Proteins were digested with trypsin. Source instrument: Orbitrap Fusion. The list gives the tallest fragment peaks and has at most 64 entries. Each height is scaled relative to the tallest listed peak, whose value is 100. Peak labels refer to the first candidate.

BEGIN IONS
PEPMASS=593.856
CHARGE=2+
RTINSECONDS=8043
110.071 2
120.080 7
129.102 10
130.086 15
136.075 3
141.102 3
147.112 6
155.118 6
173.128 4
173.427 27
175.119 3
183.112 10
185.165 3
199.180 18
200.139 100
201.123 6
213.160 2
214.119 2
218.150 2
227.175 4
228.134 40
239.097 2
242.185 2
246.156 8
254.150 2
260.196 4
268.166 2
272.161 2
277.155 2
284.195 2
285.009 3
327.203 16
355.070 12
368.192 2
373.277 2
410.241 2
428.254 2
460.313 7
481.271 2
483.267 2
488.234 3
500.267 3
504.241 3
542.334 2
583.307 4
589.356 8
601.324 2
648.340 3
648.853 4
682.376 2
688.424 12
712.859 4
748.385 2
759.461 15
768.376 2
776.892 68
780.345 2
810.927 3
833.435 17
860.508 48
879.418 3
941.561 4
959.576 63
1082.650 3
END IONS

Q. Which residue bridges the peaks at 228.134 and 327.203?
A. Between the peaks lies a gap of 99.069, matching valine (V), for which the residue mass is 99.068.

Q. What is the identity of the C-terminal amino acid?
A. The residue is lysine (K).

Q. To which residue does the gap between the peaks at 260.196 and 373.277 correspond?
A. The peaks are 113.081 apart, matching leucine or isoleucine (L/I) with residue mass 113.084.

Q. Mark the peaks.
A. 147.112 [y1], 260.196 [y2], 373.277 [y3], 460.313 [y4], 589.356 [y5], 688.424 [y6], 759.461 [y7], 860.508 [y8], 959.576 [y9], 228.134 [b2], 327.203 [b3], 428.254 [b4], 129.102 [y1-H2O], 130.086 [y1-NH3], 242.185 [y2-H2O], 941.561 [y9-H2O], 410.241 [b4-H2O], 200.139 [a2], 173.128 [internal VT-CO], 183.112 [internal VT-H2O], 185.165 [internal IV-CO], 199.180 [internal II-CO], 201.123 [internal VT], 213.160 [internal IV], 227.175 [internal II], 254.150 [internal VTA-H2O], 272.161 [internal VTA]

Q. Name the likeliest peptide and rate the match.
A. NIVTAVESIIK (99%)

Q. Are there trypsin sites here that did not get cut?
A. The peptide contains none.

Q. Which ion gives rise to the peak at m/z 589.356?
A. The ion observed at m/z 589.356 is y5. It represents the last 5 residues (ESIIK), charge 1+.

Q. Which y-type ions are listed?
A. y1, y2, y3, y4, y5, y6, y7, y8 and y9.